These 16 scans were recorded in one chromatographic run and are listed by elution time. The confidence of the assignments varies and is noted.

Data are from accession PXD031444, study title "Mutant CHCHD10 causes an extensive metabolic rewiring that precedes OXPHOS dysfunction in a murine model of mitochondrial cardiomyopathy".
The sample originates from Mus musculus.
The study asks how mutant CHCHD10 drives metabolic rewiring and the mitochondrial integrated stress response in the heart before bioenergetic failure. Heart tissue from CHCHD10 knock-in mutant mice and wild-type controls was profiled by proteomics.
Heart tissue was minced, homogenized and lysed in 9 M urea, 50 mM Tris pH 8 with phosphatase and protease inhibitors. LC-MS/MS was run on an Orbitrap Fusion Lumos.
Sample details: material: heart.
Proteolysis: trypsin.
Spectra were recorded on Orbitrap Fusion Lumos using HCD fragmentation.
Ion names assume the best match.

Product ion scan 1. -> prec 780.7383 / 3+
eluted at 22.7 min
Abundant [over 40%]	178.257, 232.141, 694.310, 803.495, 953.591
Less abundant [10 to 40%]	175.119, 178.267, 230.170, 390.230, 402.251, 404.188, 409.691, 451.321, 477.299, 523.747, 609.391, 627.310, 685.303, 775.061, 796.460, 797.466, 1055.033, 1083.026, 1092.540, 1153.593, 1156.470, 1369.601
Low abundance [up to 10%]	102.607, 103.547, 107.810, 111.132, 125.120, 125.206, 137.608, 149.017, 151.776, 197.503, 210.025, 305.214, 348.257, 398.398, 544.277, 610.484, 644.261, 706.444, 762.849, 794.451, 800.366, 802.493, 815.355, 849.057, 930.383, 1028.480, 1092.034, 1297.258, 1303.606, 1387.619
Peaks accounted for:
175.119 y1
232.141 y2
404.188 y4
409.691 y7^2+
523.747 y9^2+
1387.619 y12
694.310 y12^2+
953.591 b3
477.299 b3^2+
1055.033 b13^2+
644.261 y6-18
800.366 y7-18
1028.480 y9-18
1369.601 y12-18
685.303 y12-18^2+
775.061 parent-17^3+
305.214 intact tag
Likeliest peptide: (+304.21)-TK(+304.21)DPEDLDREEGN(+0.98)GR
ID confidence: probable, 85%
Competing matches: none of these, unlikely, 15%
Mods: a TMTpro tag on the N-terminus, a TMTpro tag on K2 and deamidation on N13 | Protein match: Nexilin (Nexn, Q7TPW1) | Residues the ladder does not order: T1-D3, P4-D6, L7-D8, R9-E11, G12-N13

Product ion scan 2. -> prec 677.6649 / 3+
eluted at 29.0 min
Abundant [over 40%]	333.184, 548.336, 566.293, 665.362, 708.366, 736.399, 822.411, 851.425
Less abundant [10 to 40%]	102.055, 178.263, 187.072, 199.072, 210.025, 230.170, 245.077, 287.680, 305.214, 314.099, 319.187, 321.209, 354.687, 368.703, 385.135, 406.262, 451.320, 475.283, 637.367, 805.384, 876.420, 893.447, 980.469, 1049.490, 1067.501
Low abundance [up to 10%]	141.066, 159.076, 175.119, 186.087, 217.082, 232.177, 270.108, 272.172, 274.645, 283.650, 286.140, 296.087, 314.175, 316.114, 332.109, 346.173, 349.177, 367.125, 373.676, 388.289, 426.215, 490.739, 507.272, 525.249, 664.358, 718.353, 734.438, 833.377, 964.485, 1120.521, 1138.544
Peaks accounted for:
451.320 y1
548.336 y2
708.366 y3
354.687 y3^2+
822.411 y4
893.447 y5
964.485 y6
406.262 b1
566.293 b2
665.362 b3
736.399 b4
851.425 b5
980.469 b6
1067.501 b7
1138.544 b8
346.173 y3-17^2+
805.384 y4-17
876.420 y5-17
1049.490 b7-18
1120.521 b8-18
637.367 a3
141.066 int(SA-18)
159.076 int(SA)
186.087 int(AN)
187.072 int(AD)
199.072 int(ES-18)
217.082 int(ES)
245.077 int(DE)
286.140 int(VAD)
314.099 int(DES-18)
316.114 int(ADE)
332.109 int(DES)
102.055 imm(E)
305.214 intact tag
Likeliest peptide: (+304.21)-TC(+57.02)VADESAANC(+57.02)D(-18.01)K(+304.21)
ID confidence: probable, 90%
Competing matches: none
Mods: a TMTpro tag on the N-terminus, carbamidomethylation on C2, carbamidomethylation on C11, dehydration on D12 and a TMTpro tag on K13 | Protein match: Albumin (Alb, P07724) | Residues the ladder does not order: none

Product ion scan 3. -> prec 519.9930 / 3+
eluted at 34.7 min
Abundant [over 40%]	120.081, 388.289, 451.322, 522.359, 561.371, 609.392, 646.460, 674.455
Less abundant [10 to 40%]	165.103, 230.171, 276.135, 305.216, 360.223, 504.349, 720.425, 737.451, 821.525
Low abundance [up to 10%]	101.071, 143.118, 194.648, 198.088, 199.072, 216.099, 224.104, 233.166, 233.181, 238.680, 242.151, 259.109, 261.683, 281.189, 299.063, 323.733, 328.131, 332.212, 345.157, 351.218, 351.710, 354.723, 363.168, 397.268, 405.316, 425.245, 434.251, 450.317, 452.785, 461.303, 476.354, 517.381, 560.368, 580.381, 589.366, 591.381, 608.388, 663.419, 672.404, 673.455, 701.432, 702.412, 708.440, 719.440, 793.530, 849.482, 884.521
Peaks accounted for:
451.322 y1
522.359 y2
261.683 y2^2+
609.392 y3
737.451 y4
884.521 y5
504.349 b2
561.371 b3
281.189 b3^2+
674.455 b4
821.525 b5
591.381 y3-18
719.440 y4-18
720.425 y4-17
360.223 y4-18^2+
434.251 y5-17^2+
405.316 a1
476.354 a2
646.460 a4
793.530 a5
198.088 int(QS-18)
216.099 int(QS)
242.151 int(AGI)
276.135 int(FQ)
345.157 int(FQS-18)
363.168 int(FQS)
101.071 imm(Q)
120.081 imm(F)
305.216 intact tag
Likeliest peptide: K(+304.21)AGIFQSAK(+304.21)
ID confidence: probable, 90%
Competing matches: none
Mods: a TMTpro tag on K1 and a TMTpro tag on K9 | Protein match: Cytochrome c oxidase subunit 6C (Cox6c, Q9CPQ1) | Residues the ladder does not order: K1-A2

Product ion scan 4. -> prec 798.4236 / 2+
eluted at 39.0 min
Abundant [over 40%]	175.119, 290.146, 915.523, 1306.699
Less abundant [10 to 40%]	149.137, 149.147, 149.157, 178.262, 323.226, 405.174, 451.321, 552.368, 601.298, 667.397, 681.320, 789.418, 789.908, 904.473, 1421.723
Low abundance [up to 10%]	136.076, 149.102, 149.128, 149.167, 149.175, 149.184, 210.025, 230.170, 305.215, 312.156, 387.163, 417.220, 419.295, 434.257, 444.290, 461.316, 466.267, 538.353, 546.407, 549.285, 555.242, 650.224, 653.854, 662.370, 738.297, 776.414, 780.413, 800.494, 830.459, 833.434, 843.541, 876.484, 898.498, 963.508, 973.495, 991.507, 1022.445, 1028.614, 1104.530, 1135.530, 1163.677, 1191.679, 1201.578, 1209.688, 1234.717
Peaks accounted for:
175.119 y1
290.146 y2
405.174 y3
681.320 y5
1022.445 y8
1135.530 y9
461.316 b1
800.494 b4
915.523 b5
1028.614 b6
1191.679 b7
1306.699 b8
653.854 b8^2+
1421.723 b9
387.163 y3-18
898.498 b5-17
546.407 a2
1163.677 a7
789.418 parent-18^2+
789.908 parent-17^2+
136.076 imm(Y)
305.215 intact tag
Likeliest peptide: (+304.21)-RLPEDLYN(+0.98)DR
ID confidence: confident, 99%
Competing matches: none
Mods: a TMTpro tag on the N-terminus and deamidation on N8 | Protein match: Cytochrome b-c1 complex subunit 7 (Uqcrb, Q9D855) | Residues the ladder does not order: P3-E4

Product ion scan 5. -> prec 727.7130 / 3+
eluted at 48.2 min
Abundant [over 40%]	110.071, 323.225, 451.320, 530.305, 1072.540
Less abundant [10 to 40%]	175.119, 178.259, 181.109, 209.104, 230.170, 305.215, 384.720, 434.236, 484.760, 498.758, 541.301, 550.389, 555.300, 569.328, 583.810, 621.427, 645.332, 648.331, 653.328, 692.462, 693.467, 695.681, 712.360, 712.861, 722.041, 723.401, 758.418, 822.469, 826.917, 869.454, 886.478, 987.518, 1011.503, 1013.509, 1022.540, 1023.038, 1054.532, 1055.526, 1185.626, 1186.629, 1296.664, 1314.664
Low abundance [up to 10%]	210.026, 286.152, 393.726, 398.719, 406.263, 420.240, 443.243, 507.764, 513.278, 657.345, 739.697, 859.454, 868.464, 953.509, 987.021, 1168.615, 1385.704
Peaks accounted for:
175.119 y1
530.305 y4
645.332 y5
758.418 y6
886.478 y7
1072.540 y9
1185.626 y10
1314.664 y11
1385.704 y12
398.719 b5^2+
434.236 b6^2+
498.758 b7^2+
555.300 b8^2+
583.810 b9^2+
648.331 b10^2+
712.360 b11^2+
286.152 y2-17
513.278 y4-17
868.464 y7-18
869.454 y7-17
1054.532 y9-18
1296.664 y11-18
722.041 parent-17^3+
110.071 imm(H)
305.215 intact tag
712.861 b11^2+ 13C
1186.629 y10 13C
Likeliest peptide: (+304.21)-HAD(-18.01)SVAELGEQIDNLQR
ID confidence: possible, 60%
Competing matches: (+304.21)-HADS(-18.01)VAELGEQIDNLQR, unlikely, 25%; none of these, unlikely, 15%

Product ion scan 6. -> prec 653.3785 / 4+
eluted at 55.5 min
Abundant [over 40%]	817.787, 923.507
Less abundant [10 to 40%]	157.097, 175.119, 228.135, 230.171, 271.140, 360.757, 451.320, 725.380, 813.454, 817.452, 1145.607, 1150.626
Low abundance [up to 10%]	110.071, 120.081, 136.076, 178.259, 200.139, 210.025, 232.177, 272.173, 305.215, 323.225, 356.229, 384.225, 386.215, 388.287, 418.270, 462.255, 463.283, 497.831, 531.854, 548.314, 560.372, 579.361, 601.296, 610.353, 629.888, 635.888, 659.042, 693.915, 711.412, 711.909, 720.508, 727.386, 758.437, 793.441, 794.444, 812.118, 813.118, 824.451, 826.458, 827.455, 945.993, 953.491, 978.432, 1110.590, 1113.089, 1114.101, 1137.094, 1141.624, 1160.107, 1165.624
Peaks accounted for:
175.119 y1
720.508 y3
360.757 y3^2+
418.270 y4^2+
548.314 y6^2+
727.386 y9^2+
497.831 b4^2+
579.361 b5^2+
629.888 b6^2+
693.915 b7^2+
758.437 b8^2+
945.993 b11^2+
136.076 imm(Y)
305.215 intact tag
Likeliest peptide: (+304.21)-GK(+304.21)LSYTQQ(+0.98)MEDLK(+304.21)R
ID confidence: likely, 80%
Competing matches: (+304.21)-GK(+304.21)LSYTQ(+0.98)QMEDLK(+304.21)R, unlikely, 10%; (+304.21)-GK(+304.21)LSYTQQMEDLK(+304.21)R via the M+1 peak, unlikely, 5%
Protein match: Myosin-6 (Myh6, Q02566)

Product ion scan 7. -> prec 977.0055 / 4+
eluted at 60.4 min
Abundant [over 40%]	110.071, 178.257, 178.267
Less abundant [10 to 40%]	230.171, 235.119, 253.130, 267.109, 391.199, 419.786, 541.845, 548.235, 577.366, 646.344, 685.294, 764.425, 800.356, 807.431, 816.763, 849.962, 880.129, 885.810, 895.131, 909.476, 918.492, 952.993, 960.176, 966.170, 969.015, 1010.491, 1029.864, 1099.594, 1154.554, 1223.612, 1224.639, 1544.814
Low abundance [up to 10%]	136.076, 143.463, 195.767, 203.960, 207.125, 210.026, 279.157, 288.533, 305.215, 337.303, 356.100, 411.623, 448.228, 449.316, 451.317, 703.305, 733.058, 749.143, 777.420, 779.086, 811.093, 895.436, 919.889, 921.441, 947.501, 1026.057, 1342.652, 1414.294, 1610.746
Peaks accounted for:
253.130 y2
703.305 y6
800.356 y7
1010.491 y9
1223.612 y11
419.786 b2^2+
541.845 b4^2+
577.366 b5^2+
764.425 b8^2+
849.962 b10^2+
918.492 b11^2+
969.015 b12^2+
646.344 b12^3+
733.058 b14^3+
1224.639 b16^2+
816.763 b16^3+
235.119 y2-18
685.294 y6-18
895.436 y8-18
1342.652 y12-18
909.476 b11-18^2+
1544.814 b22-17^2+
267.109 int(EH)
448.228 int(NPHV)
548.235 int(PTGYE)
110.071 imm(H)
136.076 imm(Y)
305.215 intact tag
Likeliest peptide: (+304.21)-TK(+304.21)PFAW(+15.99)GDGNHTLFHNPHVNPLPTGYEHP
ID confidence: likely, 70%
Competing matches: none of these, unlikely, 30%

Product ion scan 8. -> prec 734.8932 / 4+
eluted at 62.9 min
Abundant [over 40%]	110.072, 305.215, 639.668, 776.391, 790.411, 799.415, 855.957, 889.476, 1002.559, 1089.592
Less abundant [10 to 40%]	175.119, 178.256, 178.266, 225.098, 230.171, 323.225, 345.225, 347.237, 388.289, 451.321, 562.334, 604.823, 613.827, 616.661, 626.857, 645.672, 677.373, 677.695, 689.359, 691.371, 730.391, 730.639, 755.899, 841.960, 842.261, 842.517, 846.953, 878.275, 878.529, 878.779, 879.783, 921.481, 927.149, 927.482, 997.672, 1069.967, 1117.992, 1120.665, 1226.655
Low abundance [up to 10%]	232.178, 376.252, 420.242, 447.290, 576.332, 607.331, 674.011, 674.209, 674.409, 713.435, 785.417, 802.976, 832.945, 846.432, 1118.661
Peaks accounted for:
175.119 y1
345.225 y3
689.359 y6
776.391 y7
889.476 y8
1002.559 y9
1089.592 y10
1226.655 y11
613.827 y11^2+
376.252 b1
447.290 b2
576.332 b3
562.334 b5^2+
626.857 b6^2+
755.899 b8^2+
799.415 b9^2+
855.957 b10^2+
616.661 b11^3+
645.672 b12^3+
921.481 b20^3+
604.823 y11-18^2+
790.411 b9-18^2+
846.953 b10-18^2+
730.391 parent-18^4+
730.639 parent-17^4+
225.098 int(HS)
110.072 imm(H)
305.215 intact tag
Likeliest peptide: (+304.21)-AAEDK(+304.21)EEESLHSIISNTEAVR
ID confidence: confident, 99%
Competing matches: none
Mods: a TMTpro tag on the N-terminus and a TMTpro tag on K5 | Protein match: Heat shock protein 75 kDa, mitochondrial (Trap1, Q9CQN1) | Residues the ladder does not order: D4-K5, N16-E18, A19-V20

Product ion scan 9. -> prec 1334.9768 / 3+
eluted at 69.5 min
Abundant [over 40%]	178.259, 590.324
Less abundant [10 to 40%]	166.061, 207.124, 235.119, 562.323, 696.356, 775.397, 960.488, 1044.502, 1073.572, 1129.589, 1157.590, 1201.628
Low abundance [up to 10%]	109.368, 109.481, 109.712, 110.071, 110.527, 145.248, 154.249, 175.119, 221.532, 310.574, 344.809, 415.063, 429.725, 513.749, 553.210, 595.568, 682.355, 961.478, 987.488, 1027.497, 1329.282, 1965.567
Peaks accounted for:
175.119 y1
960.488 y9
1073.572 y10
1201.628 y11
590.324 b3
987.488 b7
1044.502 b8
1157.590 b9
696.356 b11^2+
562.323 a3
1129.589 a9
207.124 int(PH-28)
235.119 int(PH)
110.071 imm(H)
Likeliest peptide: (+304.21)-NGNPNGEGLPHWPEYDEQEGYLQIGATTQQAQR via the M+1 peak
ID confidence: probable, 90%
Competing matches: none
Mods: a TMTpro tag on the N-terminus | Protein match: Carboxylesterase 1C (Ces1c, P23953) | Residues the ladder does not order: N1-N3, P4-E7, P10-H11, W12-L22, G25-Q32

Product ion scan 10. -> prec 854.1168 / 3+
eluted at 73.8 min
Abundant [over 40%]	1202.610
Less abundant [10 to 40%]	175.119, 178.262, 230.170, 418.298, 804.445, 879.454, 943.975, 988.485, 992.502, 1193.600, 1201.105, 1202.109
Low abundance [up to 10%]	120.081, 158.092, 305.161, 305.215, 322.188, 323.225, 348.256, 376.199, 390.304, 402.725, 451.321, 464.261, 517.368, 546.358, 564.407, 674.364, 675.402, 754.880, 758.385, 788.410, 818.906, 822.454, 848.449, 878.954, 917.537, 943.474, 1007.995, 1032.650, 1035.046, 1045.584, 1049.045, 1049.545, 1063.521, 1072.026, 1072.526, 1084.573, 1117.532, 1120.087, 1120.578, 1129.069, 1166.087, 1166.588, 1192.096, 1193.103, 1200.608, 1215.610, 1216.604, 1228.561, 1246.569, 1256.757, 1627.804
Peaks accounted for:
175.119 y1
322.188 y2
464.261 y4
674.364 y6
788.410 y7
988.485 y9
1117.532 y10
1246.569 y11
758.385 y13^2+
878.954 y15^2+
943.474 y16^2+
1007.995 y17^2+
1072.026 y18^2+
418.298 b1
546.358 b2
675.402 b3
804.445 b4
917.537 b5
1045.584 b6
822.454 b11^2+
992.502 b14^2+
1049.045 b15^2+
1084.573 b16^2+
1120.087 b17^2+
1193.600 b18^2+
158.092 y1-17
305.161 y2-17
376.199 y3-17
1228.561 y11-18
1063.521 y18-17^2+
390.304 a1
848.449 parent-17^3+
120.081 imm(F)
305.215 intact tag
879.454 y15^2+ 13C
943.975 y16^2+ 13C
Likeliest peptide: (+304.21)-LQEEIQLREEAENN(-17.03)LAAFR
ID confidence: possible, 55%
Competing matches: (+304.21)-LQEEIQLREEAEN(-17.03)NLAAFR, unlikely, 20%; none of these, unlikely, 25%

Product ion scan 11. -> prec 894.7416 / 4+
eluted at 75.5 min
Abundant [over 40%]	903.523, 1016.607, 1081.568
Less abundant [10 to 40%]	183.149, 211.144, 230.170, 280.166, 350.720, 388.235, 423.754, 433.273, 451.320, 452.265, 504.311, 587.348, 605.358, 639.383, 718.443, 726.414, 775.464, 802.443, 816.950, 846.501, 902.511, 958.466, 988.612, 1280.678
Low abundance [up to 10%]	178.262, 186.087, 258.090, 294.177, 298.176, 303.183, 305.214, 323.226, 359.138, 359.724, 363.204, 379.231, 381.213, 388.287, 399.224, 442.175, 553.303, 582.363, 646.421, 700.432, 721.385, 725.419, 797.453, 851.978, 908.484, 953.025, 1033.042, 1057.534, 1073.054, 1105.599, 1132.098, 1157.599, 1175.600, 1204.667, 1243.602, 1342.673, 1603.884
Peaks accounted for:
451.320 y1
582.363 y2
639.383 y3
726.414 y4
797.453 y5
1603.884 y9
802.443 y9^2+
851.978 y10^2+
953.025 y12^2+
1033.042 y13^2+
1081.568 y14^2+
721.385 y14^3+
1132.098 y15^2+
1175.600 y16^2+
1280.678 y18^2+
433.273 b1
504.311 b2
605.358 b3
718.443 b4
775.464 b5
846.501 b6
903.523 b7
1016.607 b8
1073.054 y14-17^2+
587.348 b3-18
700.432 b4-18
988.612 a8
183.149 int(LP-28)
186.087 int(GAG)
211.144 int(LP)
258.090 int(PC(+57.02))
280.166 int(PIS-18)
298.176 int(PIS)
359.138 int(TPC(+57.02))
399.224 int(PIST)
305.214 intact tag
Likeliest peptide: (+304.21)-QATLGAGLPISTPC(+57.02)TTVN(+0.98)K(+304.21)VC(+57.02)ASGMK(+304.21)
ID confidence: possible, 55%
Competing matches: none of these, possible, 45%

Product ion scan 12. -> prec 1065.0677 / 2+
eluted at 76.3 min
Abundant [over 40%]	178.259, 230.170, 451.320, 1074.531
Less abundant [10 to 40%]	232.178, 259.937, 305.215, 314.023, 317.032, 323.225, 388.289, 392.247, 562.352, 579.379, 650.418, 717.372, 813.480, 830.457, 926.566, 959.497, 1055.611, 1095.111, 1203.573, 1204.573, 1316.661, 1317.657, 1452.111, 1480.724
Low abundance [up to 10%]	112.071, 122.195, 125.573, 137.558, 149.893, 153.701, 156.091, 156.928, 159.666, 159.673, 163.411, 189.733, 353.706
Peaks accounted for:
451.320 y1
579.379 y2
650.418 y3
813.480 y4
926.566 y5
1055.611 y6
392.247 b1
717.372 b4
830.457 b5
959.497 b6
1074.531 b7
1203.573 b8
1316.661 b9
562.352 y2-17
305.215 intact tag
1204.573 b8 13C
1317.657 b9 13C
Likeliest peptide: (+304.21)-SIDD(-18.01)LEDELYAQK(+304.21)
ID confidence: possible, 45%
Competing matches: (+304.21)-SID(-18.01)DLEDELYAQK(+304.21), possible, 45%
Protein match: Tropomyosin alpha-1 chain (Tpm1, P58771)

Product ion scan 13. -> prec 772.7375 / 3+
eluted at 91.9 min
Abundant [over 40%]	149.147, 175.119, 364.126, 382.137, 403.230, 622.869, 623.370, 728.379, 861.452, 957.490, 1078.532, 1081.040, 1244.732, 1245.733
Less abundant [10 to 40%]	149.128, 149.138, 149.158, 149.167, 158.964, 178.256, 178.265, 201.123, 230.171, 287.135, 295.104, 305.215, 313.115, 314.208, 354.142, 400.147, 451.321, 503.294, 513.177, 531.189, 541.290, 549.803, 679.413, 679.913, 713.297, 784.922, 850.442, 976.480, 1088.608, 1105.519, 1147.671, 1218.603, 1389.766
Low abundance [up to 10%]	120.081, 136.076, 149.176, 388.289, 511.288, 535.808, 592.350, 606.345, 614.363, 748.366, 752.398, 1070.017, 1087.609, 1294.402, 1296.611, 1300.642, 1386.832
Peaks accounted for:
175.119 y1
403.230 y3
748.366 y6
861.452 y7
976.480 y8
1105.519 y9
1218.603 y10
549.803 b6^2+
606.345 b7^2+
728.379 b9^2+
784.922 b10^2+
850.442 b11^2+
957.490 b13^2+
287.135 y2-17
541.290 b6-17^2+
305.215 intact tag
Likeliest peptide: (+304.21)-H(+15.99)RLQNEIEDLMVDVER
ID confidence: likely, 70%
Competing matches: none of these, unlikely, 30%

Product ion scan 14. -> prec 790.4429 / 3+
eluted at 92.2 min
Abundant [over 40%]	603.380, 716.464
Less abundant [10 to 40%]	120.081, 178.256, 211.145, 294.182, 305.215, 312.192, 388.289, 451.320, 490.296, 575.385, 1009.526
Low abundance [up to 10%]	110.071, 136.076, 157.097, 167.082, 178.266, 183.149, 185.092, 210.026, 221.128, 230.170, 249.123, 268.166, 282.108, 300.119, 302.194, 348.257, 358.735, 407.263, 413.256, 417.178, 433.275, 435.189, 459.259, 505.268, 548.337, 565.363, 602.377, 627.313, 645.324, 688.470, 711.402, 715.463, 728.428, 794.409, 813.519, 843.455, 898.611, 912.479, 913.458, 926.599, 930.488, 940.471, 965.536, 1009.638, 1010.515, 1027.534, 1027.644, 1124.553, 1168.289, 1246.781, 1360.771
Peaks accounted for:
451.320 y1
565.363 y2
728.428 y3
843.455 y4
912.479 y5
1009.526 y6
505.268 y6^2+
1124.553 y7
433.275 b1
490.296 b2
603.380 b3
716.464 b4
813.519 b5
926.599 b6
1027.644 b7
1360.771 b10
548.337 y2-17
711.402 y3-17
1009.638 b7-18
575.385 a3
688.470 a4
898.611 a6
167.082 int(PS(-18.01))
183.149 int(LP-28)
211.145 int(LP)
221.128 int(TF-28)
249.123 int(TF)
282.108 int(DPS(-18.01))
294.182 int(PLT-18)
312.192 int(PLT)
435.189 int(TFAD)
459.259 int(PLTF)
645.324 int(PLTFAD)
120.081 imm(F)
136.076 imm(Y)
305.215 intact tag
Likeliest peptide: (+304.21)-QGLLPLTFADPS(-18.01)DYNK(+304.21)
ID confidence: possible, 55%
Competing matches: (+304.21)-QGLLPLTFAD(-18.01)PSDYNK(+304.21), unlikely, 20%; (+304.21)-QGLLPLTFADPSD(-18.01)YNK(+304.21), unlikely, 5%; none of these, unlikely, 20%
Protein match: Aconitate hydratase, mitochondrial (Aco2, Q99KI0)

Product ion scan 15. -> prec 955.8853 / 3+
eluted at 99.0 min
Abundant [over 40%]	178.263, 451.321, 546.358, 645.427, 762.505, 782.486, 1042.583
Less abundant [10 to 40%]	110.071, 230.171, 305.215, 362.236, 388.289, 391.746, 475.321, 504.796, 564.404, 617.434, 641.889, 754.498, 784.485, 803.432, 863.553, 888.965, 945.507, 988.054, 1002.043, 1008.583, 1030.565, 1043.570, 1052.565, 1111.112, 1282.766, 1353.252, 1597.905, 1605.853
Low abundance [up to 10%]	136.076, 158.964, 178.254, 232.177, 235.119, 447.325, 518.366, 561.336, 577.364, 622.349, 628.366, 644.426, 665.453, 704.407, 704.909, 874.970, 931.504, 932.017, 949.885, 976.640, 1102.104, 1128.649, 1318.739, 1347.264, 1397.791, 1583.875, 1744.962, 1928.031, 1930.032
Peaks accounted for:
451.321 y1
564.404 y2
665.453 y3
762.505 y4
863.553 y5
976.640 y6
1397.791 y10
1597.905 y12
1042.583 y16^2+
1111.112 y17^2+
362.236 b1
475.321 b2
546.358 b3
645.427 b4
782.486 b5
391.746 b5^2+
1008.583 b7
504.796 b7^2+
561.336 b8^2+
1605.853 b12
803.432 b12^2+
888.965 b14^2+
945.507 b15^2+
1002.043 b16^2+
1052.565 b17^2+
1102.104 y17-18^2+
1043.570 b17-18^2+
447.325 a2
518.366 a3
617.434 a4
949.885 parent-18^3+
235.119 int(HP)
110.071 imm(H)
305.215 intact tag
Likeliest peptide: (+304.21)-GIAVHPELFSIDNGLLTPTLK(+304.21) and a sodium ion in place of a proton (+21.982 Da), position not fixed by the fragments
ID confidence: probable, 90%
Competing matches: none
Protein match: Long-chain-fatty-acid--CoA ligase 1 (Acsl1, P41216)

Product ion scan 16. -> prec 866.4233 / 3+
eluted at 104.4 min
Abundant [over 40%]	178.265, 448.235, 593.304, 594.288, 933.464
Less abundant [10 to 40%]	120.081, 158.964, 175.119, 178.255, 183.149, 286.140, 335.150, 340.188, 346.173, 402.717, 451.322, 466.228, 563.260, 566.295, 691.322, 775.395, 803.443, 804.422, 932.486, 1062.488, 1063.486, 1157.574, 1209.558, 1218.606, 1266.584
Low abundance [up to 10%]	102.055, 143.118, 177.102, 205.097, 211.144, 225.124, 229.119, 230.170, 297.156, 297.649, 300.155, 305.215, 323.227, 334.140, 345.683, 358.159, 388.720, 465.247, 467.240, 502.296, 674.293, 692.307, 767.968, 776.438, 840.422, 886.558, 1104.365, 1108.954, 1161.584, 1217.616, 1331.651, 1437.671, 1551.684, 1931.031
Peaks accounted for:
175.119 y1
335.150 y2
448.235 y3
563.260 y4
691.322 y5
1062.488 y8
1209.558 y9
1266.584 y10
1551.684 y13
465.247 b1
594.288 b2
804.422 b4
933.464 b5
1161.584 b7
1218.606 b8
674.293 y5-17
566.295 a2
177.102 int(GF-28)
183.149 int(PL-28)
205.097 int(GF)
211.144 int(PL)
229.119 int(LD)
286.140 int(LDG)
334.140 int(GFE)
340.188 int(Q(+0.98)PL)
358.159 int(ELD)
102.055 imm(E)
120.081 imm(F)
305.215 intact tag
1063.486 y8 13C
Likeliest peptide: (+304.21)-C(+57.02)Q(+0.98)PLELDGLGFEELQDLC(+57.02)R
ID confidence: probable, 95%
Competing matches: none
Mods: a TMTpro tag on the N-terminus, carbamidomethylation on C1, deamidation on Q2 and carbamidomethylation on C18 | Protein match: Troponin I, cardiac muscle (Tnni3, P48787) | Residues the ladder does not order: P3-L4, E12-L14